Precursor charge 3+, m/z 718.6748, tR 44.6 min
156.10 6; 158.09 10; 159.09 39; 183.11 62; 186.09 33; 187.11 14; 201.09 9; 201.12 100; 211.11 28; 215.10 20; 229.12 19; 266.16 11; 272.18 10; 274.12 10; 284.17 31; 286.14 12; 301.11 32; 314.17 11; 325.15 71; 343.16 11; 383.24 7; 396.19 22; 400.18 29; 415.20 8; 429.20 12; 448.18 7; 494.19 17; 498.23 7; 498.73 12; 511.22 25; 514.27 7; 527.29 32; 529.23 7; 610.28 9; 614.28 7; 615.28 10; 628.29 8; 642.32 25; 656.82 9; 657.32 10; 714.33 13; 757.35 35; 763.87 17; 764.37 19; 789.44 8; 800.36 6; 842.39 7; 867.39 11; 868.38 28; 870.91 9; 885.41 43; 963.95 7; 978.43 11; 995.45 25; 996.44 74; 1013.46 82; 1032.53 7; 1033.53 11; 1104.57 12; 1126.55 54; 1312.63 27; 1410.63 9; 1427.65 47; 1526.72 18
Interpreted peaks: int. NA-CO (158.09), imm W (159.09), int. NA (186.09), int. SV (187.11), a2 (201.12), b2-H2O (211.11), int. DV (215.10), b2 (229.12), y2-H2O (266.16), y2 (284.17), int. ADV (286.14), int. NAD (301.11), int. DVV (314.17), b3-H2O (325.15), b3 (343.16), y3 (383.24), b4-H2O (396.19), int. VNAD (400.18), int. DWI (415.20), int. DVVD (429.20), y9-H2O++ (498.23), y9-NH3++ (498.73), b5-H2O (511.22), int. VDWI (514.27), y5 (527.29), b5 (529.23), b6-H2O (610.28), b6 (628.29), y6 (642.32), y11++ (656.82), y11++ M+1 (657.32), y12++ (714.33), y7 (757.35), y13++ (763.87), y13++ M+1 (764.37), b8 (842.39), y8-H2O (867.39), y8-NH3 (868.38), y15++ (870.91), y8 (885.41), y9-H2O (995.45), y9-NH3 (996.44), y9 (1013.46), y10 (1126.55), y11 (1312.63), y12-NH3 (1410.63), y12 (1427.65), y13 (1526.72)
Proposed peptide: EVNADVVDWIQQDDGSVHK
Probability: 0.99
Lower-ranked matches: none found
Modifications: none
Elemental formula: C92H140N26O34
Calculated monoisotopic mass: 2153.0025 Da
Mass error: +0.0 ppm
Share of listed intensity explained: 85%
Bonds covered: 15 of 18
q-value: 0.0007
Protein: Protein-glutamine gamma-glutamyltransferase 2 (TGM2, P21980)
Location: 396-414
Neutral mass: 2153.003 Da
Order not fixed by the main ion series: E1-V2, G15-S16, H18-K19

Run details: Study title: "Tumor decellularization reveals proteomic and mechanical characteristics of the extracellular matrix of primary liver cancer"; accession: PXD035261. Taxon: Homo sapiens. The study characterizes the extracellular matrix of primary liver cancers (hepatocellular carcinoma and cholangiocarcinoma) by decellularizing tumor and adjacent liver tissue and profiling the matrix proteome, alongside mechanical testing. Tumor and adjacent non-tumor matrix scaffolds from patients were analyzed by label-free proteomics, some with repeat injections. Protease used: trypsin. Acquisition: HCD on Orbitrap Fusion Lumos.